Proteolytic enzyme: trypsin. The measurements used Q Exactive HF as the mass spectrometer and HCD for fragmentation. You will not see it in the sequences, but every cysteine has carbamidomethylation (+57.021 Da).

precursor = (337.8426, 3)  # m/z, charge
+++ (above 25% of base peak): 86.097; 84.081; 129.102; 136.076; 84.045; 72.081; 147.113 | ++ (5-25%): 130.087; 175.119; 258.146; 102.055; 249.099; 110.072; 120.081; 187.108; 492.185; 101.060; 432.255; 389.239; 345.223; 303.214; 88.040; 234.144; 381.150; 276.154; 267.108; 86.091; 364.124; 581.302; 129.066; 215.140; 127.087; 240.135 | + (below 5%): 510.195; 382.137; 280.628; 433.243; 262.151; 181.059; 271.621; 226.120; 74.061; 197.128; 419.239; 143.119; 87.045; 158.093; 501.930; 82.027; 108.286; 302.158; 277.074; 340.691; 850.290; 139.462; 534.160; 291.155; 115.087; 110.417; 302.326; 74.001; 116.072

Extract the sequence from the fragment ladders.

The 3+ precursor at m/z 337.8426 corresponds to a neutral mass of 1010.506 Da.

In the y series, reading runs from the C-terminus and begins at water plus a proton (19.018):
y1 147.113: +128.095 = K
y2 276.154: +129.041 = E
y3 389.239: +113.085 = L/I
Gap from the last y ion to MH+: 622.27 = a stretch of undetermined residues

b ions: N-terminus first, starting mass one proton (1.007):
b2 267.108: +266.101 = a gap that could be E + H
b3 382.137: +115.029 = D
b4 510.195: +128.058 = Q

Across the two ladders, b 510.195 to the complement of y 389.239: 113.09 = L/I

Result: (266.101 Da)DQLLEK, incomplete where a mass is shown. Each L may be isoleucine.

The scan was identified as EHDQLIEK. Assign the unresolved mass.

EH accounts for the 266.101 gap (calc. 266.102).
The peptide's calculated mass is 1010.503 Da.

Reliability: 99%
Peak identities: 74.061 -> y1²⁺, 84.045 -> imm. E-H2O, 84.081 -> imm. K-NH3, 86.097 -> imm. L/I, 88.040 -> imm. D, 102.055 -> a1, 110.072 -> imm. H, 129.102 -> y1-H2O, 130.087 -> y1-NH3, 147.113 -> y1, 249.099 -> b2-H2O, 258.146 -> y2-H2O, 267.108 -> b2, 276.154 -> y2, 364.124 -> b3-H2O, 381.150 -> int(HDQ), 382.137 -> b3, 389.239 -> y3, 492.185 -> b4-H2O, 510.195 -> b4